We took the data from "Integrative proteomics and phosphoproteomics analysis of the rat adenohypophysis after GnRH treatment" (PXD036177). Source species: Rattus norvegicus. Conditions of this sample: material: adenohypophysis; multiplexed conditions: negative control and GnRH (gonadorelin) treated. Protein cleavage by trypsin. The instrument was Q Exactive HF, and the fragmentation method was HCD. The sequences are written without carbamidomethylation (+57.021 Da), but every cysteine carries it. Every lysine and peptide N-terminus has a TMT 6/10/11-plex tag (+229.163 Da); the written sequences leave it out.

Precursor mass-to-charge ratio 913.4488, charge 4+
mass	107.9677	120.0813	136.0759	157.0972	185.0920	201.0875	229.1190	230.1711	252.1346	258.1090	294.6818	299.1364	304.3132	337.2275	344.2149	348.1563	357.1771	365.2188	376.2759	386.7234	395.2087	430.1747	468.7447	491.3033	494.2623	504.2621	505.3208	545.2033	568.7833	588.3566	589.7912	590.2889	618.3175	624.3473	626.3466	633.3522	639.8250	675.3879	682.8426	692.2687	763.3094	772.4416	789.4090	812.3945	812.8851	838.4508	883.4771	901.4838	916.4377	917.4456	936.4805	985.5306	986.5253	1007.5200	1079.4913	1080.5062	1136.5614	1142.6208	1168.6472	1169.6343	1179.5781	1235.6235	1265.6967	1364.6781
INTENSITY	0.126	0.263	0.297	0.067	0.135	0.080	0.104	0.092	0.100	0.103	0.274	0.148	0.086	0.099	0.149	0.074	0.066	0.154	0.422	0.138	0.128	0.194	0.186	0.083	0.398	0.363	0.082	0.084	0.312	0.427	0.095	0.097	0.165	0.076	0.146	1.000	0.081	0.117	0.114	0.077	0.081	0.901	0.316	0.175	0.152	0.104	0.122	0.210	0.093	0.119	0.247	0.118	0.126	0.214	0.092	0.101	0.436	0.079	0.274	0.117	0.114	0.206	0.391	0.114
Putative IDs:
- NPANYFAEVEQMAFDPSNMPPGIEPSPDK	99%
Molecular formula: C157[13C]8H246N36[15N]2O51S2
Theoretical neutral mass: 3649.7475 Da
Cleavages seen: 16 of 28
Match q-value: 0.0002
From protein: Catalase (Cat, P04762)
Protein's organism: Rattus norvegicus
Neutral mass: 3649.766 Da
Order taken from the database: P2-N4, Q11-M19, P21-I23
Matched peaks:
120.0813,imm F
136.0759,imm Y
157.0972,int. PS-CO
185.0920,int. PS
201.0875,int. AE
229.1190,int. EV
230.1711,whole tag
252.1346,int. PPG
258.1090,int. EQ
294.6818,y3^2
299.1364,int. PSN
344.2149,b1
348.1563,int. FAE
357.1771,int. VEQ
365.2188,int. PPGI
376.2759,y1
386.7234,y5^2
430.1747,int. PSNM
491.3033,y2
494.2623,int. PPGIE
588.3566,y3
624.3473,y10-H2O^2
626.3466,b4
633.3522,y10^2
675.3879,y4
772.4416,y5
789.4090,b5
883.4771,y6-H2O
901.4838,y6
936.4805,b6
1007.5200,b7
1136.5614,b8
1168.6472,y9
1235.6235,b9
1265.6967,y10
1364.6781,b10